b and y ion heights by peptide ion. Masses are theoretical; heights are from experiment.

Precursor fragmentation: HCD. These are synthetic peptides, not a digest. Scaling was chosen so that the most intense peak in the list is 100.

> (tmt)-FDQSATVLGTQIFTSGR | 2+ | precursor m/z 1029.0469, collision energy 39
MZ=175.119|INT=20 = y1
MZ=232.140|INT=7 = y2
MZ=319.172|INT=9 = y3
MZ=377.239|INT=24 = b1
MZ=420.220|INT=11 = y4
MZ=492.266|INT=100 = b2
MZ=567.289|INT=13 = y5
MZ=620.324|INT=24 = b3
MZ=680.373|INT=14 = y6
MZ=707.356|INT=20 = b4
MZ=778.393|INT=18 = b5
MZ=808.431|INT=5 = y7
MZ=879.441|INT=29 = b6
MZ=909.479|INT=4 = y8
MZ=966.500|INT=17 = y9
MZ=978.509|INT=26 = b7
MZ=1079.584|INT=18 = y10
MZ=1091.593|INT=16 = b8
MZ=1148.615|INT=5 = b9
MZ=1178.653|INT=8 = y11
MZ=1249.663|INT=4 = b10
MZ=1279.700|INT=11 = y12
MZ=1350.738|INT=9 = y13
MZ=1377.721|INT=4 = b11
MZ=1437.770|INT=11 = y14
MZ=1565.828|INT=11 = y15
MZ=1680.855|INT=4 = y16

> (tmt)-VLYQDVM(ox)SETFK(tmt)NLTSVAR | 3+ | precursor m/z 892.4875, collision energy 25
MZ=175.119|INT=47 = y1
MZ=246.156|INT=10 = y2
MZ=329.239|INT=100 = b1
MZ=432.257|INT=14 = y4
MZ=442.323|INT=64 = b2
MZ=533.304|INT=10 = y5
MZ=559.348|INT=9 = y8++
MZ=605.386|INT=36 = b3
MZ=632.882|INT=24 = y9++
MZ=646.388|INT=11 = y6
MZ=683.406|INT=43 = y10++
MZ=733.445|INT=22 = b4
MZ=747.927|INT=18 = y11++
MZ=760.431|INT=18 = y7
MZ=791.444|INT=17 = y12++
MZ=848.472|INT=97 = b5
MZ=864.961|INT=7 = y13++

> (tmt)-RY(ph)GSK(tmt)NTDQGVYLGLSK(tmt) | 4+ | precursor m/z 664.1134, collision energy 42
MZ=376.276|INT=37 = y1
MZ=386.271|INT=3 = b1
MZ=387.181|INT=1 = b4++
MZ=415.557|INT=1 = b6+++
MZ=449.239|INT=3 = b7+++
MZ=463.308|INT=91 = y2
MZ=487.581|INT=65 = b8+++
MZ=530.268|INT=23 = b9+++
MZ=549.275|INT=58 = b10+++
MZ=565.810|INT=2 = b5++
MZ=576.392|INT=21 = y3
MZ=582.298|INT=20 = b11+++
MZ=622.831|INT=4 = b6++
MZ=633.413|INT=100 = y4
MZ=636.652|INT=6 = b12+++
MZ=673.355|INT=3 = b7++
MZ=730.869|INT=41 = b8++
MZ=746.497|INT=25 = y5
MZ=794.898|INT=13 = b9++
MZ=823.409|INT=40 = b10++
MZ=872.943|INT=17 = b11++
MZ=909.561|INT=11 = y6
MZ=954.474|INT=5 = b12++

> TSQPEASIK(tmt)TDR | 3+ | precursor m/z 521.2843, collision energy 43
MZ=175.119|INT=64 = y1
MZ=189.087|INT=9 = b2
MZ=290.146|INT=4 = y2
MZ=317.146|INT=1 = b3
MZ=374.729|INT=7 = y4++
MZ=391.194|INT=7 = y3
MZ=431.271|INT=8 = y5++
MZ=474.787|INT=18 = y6++
MZ=510.306|INT=46 = y7++
MZ=574.827|INT=32 = y8++
MZ=623.354|INT=100 = y9++
MZ=730.899|INT=2 = y11++
MZ=748.451|INT=3 = y4
MZ=861.536|INT=2 = y5
MZ=948.568|INT=3 = y6
MZ=1019.605|INT=5 = y7
MZ=1148.647|INT=4 = y8

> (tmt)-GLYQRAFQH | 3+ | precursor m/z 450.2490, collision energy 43
MZ=156.077|INT=100 = y1
MZ=287.192|INT=35 = b1
MZ=400.276|INT=62 = b2
MZ=424.253|INT=35 = b5++
MZ=431.204|INT=6 = y3
MZ=459.772|INT=7 = b6++
MZ=502.241|INT=2 = y4
MZ=533.306|INT=5 = b7++
MZ=563.339|INT=35 = b3
MZ=691.398|INT=19 = b4

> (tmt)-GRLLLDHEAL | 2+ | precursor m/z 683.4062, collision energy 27
MZ=132.102|INT=2 = y1
MZ=332.182|INT=1 = y3
MZ=443.293|INT=2 = b2
MZ=449.290|INT=100 = b6++
MZ=469.241|INT=70 = y4
MZ=517.819|INT=21 = b7++
MZ=582.340|INT=97 = b8++
MZ=584.267|INT=5 = y5
MZ=617.859|INT=82 = b9++
MZ=669.461|INT=3 = b4
MZ=697.352|INT=2 = y6
MZ=782.545|INT=6 = b5
MZ=810.436|INT=2 = y7
MZ=897.572|INT=58 = b6
MZ=923.520|INT=2 = y8
MZ=1034.631|INT=4 = b7